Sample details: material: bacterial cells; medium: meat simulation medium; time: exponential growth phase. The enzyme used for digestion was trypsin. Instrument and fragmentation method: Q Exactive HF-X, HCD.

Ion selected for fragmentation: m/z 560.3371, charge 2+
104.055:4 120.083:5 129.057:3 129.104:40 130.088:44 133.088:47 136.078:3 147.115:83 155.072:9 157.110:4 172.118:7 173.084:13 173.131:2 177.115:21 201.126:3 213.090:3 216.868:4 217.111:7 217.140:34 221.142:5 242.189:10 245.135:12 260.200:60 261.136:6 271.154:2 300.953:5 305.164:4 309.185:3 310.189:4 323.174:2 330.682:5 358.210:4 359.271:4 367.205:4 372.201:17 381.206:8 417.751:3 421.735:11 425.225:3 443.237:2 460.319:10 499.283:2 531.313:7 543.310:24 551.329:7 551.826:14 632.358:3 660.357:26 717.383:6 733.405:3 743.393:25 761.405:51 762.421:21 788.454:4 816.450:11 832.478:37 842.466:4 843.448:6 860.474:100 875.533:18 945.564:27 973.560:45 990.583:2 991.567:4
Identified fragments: y1 +K 147.115; y2 +I 260.200; y3 +V 359.271; y4 +T 460.319; b2 +RN 271.154; b4 +IF 531.313; b5 +E 660.357; b5++ 330.682; b6 +T 761.405; b6++ 381.206; b7 +V 860.474; b8 +I 973.560; y1-H2O 129.104; y1-NH3 130.088; y2-H2O 242.189; b6-H2O 743.393; b6-H2O++ 372.201; b7-H2O 842.466; b7-NH3 843.448; b7-H2O++ 421.735; a5 632.358; a6 733.405; a7 832.478; a8 945.564; precursor-H2O++ 551.329; precursor-NH3++ 551.826; int TV-CO 173.131; int TV 201.126; Imm-F 120.083
Proposed peptide: RNIFETVIK (confidence 0.99)
Mods: none | Formula: C51H86N14O14 | Monoisotopic mass: 1118.6448 Da | Intensity explained: 68% | Order not shown by the fragments: R1-N2, I3-F4